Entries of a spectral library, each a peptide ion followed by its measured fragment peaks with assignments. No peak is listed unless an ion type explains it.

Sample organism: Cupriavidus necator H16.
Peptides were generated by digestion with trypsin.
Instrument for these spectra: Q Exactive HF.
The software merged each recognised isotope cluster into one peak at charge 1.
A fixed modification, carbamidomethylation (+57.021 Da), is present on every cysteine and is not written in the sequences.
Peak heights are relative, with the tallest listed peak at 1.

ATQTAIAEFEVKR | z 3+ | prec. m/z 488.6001
[101.071, 0.494] [imm(Q)]; [102.056, 0.161] [imm(E)]; [120.081, 1.000] [imm(F)];
[145.097, 0.574] [a2]; [155.082, 0.197] [b2-H2O]; [157.134, 0.338] [int. AI-CO];
[173.092, 0.544] [b2]; [175.119, 0.438] [y1]; [185.129, 0.153] [int. AI];
[201.088, 0.115] [int. AE]; [202.119, 0.077] [int. TQ-CO]; [212.104, 0.160] [int. TQ-H2O];
[228.171, 0.067] [int. VK]; [230.114, 0.132] [int. TQ]; [283.140, 0.122] [b3-H2O];
[286.184, 0.101] [y2-NH3]; [303.213, 0.062] [y2]; [402.282, 0.111] [y3];
[531.324, 0.112] [y4]; [678.390, 0.236] [y5]; [807.436, 0.255] [y6];
[878.472, 0.444] [y7]; [991.551, 0.093] [y8]
Reliability: 99%

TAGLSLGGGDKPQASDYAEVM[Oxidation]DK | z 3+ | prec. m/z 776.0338
[101.072, 0.104] [imm(Q)]; [129.067, 0.030] [int. AG]; [129.102, 0.869] [y1-H2O];
[130.087, 0.070] [y1-NH3]; [136.077, 0.064] [imm(Y)]; [143.118, 0.254] [int. GL-CO];
[145.097, 0.646] [a2]; [147.113, 0.164] [y1]; [171.113, 0.118] [int. GL];
[173.092, 0.613] [b2]; [173.128, 0.195] [int. LS-CO]; [183.114, 0.055] [int. LS-H2O];
[201.124, 0.117] [int. LS]; [212.104, 0.067] [b3-H2O]; [226.119, 0.168] [int. PQ];
[230.114, 1.000] [b3]; [240.135, 0.088] [int. GLS-H2O]; [242.152, 0.043] [int. AGL];
[244.130, 0.118] [y2-H2O]; [258.145, 0.175] [int. GLS]; [262.140, 0.166] [y2];
[287.097, 0.117] [int. GGGD]; [297.156, 0.050] [int. PQA]; [315.203, 0.250] [a4];
[343.200, 0.058] [b4]; [345.177, 0.106] [y3-CH4SO]; [409.176, 0.164] [y3];
[412.221, 0.173] [b5-H2O]; [430.230, 0.058] [b5]; [444.249, 0.065] [y4-CH4SO];
[499.215, 0.038] [int. PQASD]; [508.247, 0.118] [y4]; [637.283, 0.035] [y5];
[708.320, 0.039] [y6]; [807.388, 0.029] [y7-CH4SO]; [871.393, 0.070] [y7];
[1144.483, 0.055] [y10]; [1369.598, 0.262] [y12]; [1719.779, 0.077] [y17-CH4SO];
[1783.783, 0.162] [y17]; [1983.903, 0.126] [y19]
Reliability: 99%

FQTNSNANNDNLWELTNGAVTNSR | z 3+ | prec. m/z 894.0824
[102.056, 0.050] [imm(E)]; [120.081, 0.489] [imm(F)]; [159.092, 1.000] [imm(W)];
[175.120, 0.158] [y1]; [186.087, 0.050] [int. NA]; [243.109, 0.081] [int. NGA];
[245.127, 0.067] [y2-NH3]; [259.109, 0.076] [b2-NH3]; [262.153, 0.064] [y2];
[276.134, 0.245] [b2]; [316.130, 0.126] [int. WE]; [359.170, 0.053] [b3-H2O];
[376.194, 0.052] [y3]; [477.239, 0.234] [y4]; [576.309, 0.130] [y5];
[647.347, 0.066] [y6]; [704.374, 0.298] [y7]; [818.410, 0.218] [y8];
[902.429, 0.063] [y16 2+]; [919.462, 0.309] [y9]; [1015.511, 0.044] [y10-NH3];
[1032.538, 0.206] [y10]; [1144.560, 0.048] [y11-NH3]; [1161.586, 0.162] [y11];
[1330.637, 0.050] [y12-NH3]; [1347.673, 0.082] [y12]
Reliability: 99%

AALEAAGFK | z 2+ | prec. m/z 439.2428
[102.055, 0.050] [imm(E)]; [115.087, 1.000] [a2]; [120.081, 0.303] [imm(F)];
[129.102, 0.324] [y1-H2O]; [130.086, 0.186] [y1-NH3]; [143.082, 0.566] [b2];
[147.113, 0.316] [y1]; [157.134, 0.218] [int. AL-CO]; [185.128, 0.060] [int. AL];
[201.087, 0.046] [int. EA]; [215.140, 0.165] [int. LE-CO]; [243.135, 0.167] [int. LE];
[256.165, 0.042] [b3]; [294.181, 0.110] [y2]; [314.169, 0.079] [int. ALE];
[351.203, 0.244] [y3]; [422.239, 0.167] [y4]; [493.277, 0.338] [y5];
[604.307, 0.068] [y6-H2O]; [622.321, 0.377] [y6]; [735.405, 0.197] [y7]
Reliability: 99%

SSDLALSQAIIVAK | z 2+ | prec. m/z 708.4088
[101.071, 0.246] [imm(Q)]; [129.102, 0.475] [y1-H2O]; [130.086, 0.297] [y1-NH3];
[147.077, 0.160] [a2]; [147.113, 0.567] [y1]; [157.061, 0.364] [b2-H2O];
[175.071, 0.172] [b2]; [201.123, 0.668] [y2-NH3]; [218.150, 0.311] [y2];
[272.088, 0.695] [b3-H2O]; [287.135, 0.228] [int. SQA]; [290.098, 1.000] [b3];
[300.156, 0.151] [int. DLA]; [316.151, 0.155] [int. SDL]; [317.218, 0.282] [y3];
[375.188, 0.113] [a4]; [400.220, 0.351] [int. ALSQ]; [403.182, 0.157] [b4];
[430.303, 0.170] [y4]; [456.204, 0.086] [b5-H2O]; [474.216, 0.189] [b5];
[742.487, 0.094] [y7]; [829.516, 0.347] [y8]; [942.594, 0.241] [y9];
[1013.624, 0.193] [y10]
Reliability: 99%